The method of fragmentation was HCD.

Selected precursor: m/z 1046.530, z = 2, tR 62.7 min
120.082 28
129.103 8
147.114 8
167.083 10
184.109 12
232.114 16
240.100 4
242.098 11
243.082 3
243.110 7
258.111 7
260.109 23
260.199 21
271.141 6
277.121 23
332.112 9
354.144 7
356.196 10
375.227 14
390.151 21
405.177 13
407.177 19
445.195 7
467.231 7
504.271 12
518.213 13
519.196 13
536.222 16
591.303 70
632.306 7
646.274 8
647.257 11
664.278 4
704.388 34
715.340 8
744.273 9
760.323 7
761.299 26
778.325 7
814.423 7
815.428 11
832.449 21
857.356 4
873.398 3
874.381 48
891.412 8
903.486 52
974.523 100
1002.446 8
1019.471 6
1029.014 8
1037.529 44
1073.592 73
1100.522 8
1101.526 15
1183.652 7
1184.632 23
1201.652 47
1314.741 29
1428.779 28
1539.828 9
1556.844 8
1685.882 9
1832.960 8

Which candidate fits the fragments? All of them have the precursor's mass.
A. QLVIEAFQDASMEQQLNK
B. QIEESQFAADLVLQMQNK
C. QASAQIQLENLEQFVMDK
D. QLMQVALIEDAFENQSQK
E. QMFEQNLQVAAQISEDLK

(E)
Ion matches (b and y): 1 for A, 2 for B, 1 for C, 1 for D and 23 for E.

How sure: confident
Peak labels: immonium F (120.082); y1-H2O (129.103); y1 (147.114); a2 (232.114); int. EQ-H2O (240.100); b2-H2O (242.098); b2-NH3 (243.082); int. QN (243.110); int. EQ (258.111); b2 (260.109); y2 (260.199); int. AAQ (271.141); int. FE (277.121); int. SED (332.112); int. QNL (356.196); y3 (375.227); b3-NH3 (390.151); int. FEQ (405.177); b3 (407.177); int. ISED (445.195); y4 (504.271); b4-H2O (518.213); b4-NH3 (519.196); b4 (536.222); y5 (591.303); b5-H2O (646.274); b5-NH3 (647.257); b5 (664.278); y6 (704.388); b6-NH3 (761.299); b6 (778.325); y7-NH3 (815.428); y7 (832.449); b7-H2O (873.398); b7-NH3 (874.381); b7 (891.412); y8 (903.486); y9 (974.523); b8-NH3 (1002.446); b8 (1019.471); prec-H2O^2+ (1037.529); y10 (1073.592); b9-H2O (1100.522); y11-H2O (1183.652); y11-NH3 (1184.632); y11 (1201.652); y12 (1314.741); y13 (1428.779); y14 (1556.844); y15 (1685.882); y16 (1832.960)